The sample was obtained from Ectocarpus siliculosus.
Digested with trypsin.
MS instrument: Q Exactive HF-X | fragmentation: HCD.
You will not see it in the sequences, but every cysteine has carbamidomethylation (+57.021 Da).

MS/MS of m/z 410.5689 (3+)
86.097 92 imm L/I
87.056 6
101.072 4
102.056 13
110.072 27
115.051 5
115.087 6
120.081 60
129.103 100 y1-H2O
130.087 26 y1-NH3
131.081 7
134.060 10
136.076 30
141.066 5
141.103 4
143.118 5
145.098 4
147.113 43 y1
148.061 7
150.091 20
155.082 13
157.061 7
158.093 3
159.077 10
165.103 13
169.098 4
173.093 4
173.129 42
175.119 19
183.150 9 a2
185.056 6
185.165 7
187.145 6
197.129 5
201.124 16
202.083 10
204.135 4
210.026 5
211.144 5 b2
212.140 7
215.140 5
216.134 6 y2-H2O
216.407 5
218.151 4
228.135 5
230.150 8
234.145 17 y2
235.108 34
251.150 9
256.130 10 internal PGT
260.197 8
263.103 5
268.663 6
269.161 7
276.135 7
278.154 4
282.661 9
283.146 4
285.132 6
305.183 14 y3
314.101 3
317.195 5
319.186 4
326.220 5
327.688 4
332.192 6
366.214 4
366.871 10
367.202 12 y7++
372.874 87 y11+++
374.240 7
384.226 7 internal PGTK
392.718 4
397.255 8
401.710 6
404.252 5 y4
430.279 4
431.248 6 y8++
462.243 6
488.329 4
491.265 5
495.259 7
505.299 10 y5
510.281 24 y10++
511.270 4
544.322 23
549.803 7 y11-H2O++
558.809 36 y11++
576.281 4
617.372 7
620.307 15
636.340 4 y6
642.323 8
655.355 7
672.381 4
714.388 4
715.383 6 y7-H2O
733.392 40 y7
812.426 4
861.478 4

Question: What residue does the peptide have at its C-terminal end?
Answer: K, lysine.

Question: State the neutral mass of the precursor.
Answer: The neutral mass is 1228.685 Da, from (m/z − 1.00728) × 3.

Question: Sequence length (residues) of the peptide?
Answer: Residues: 12.

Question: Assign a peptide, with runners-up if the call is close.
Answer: LPGTKPMTVASK, probability 0.99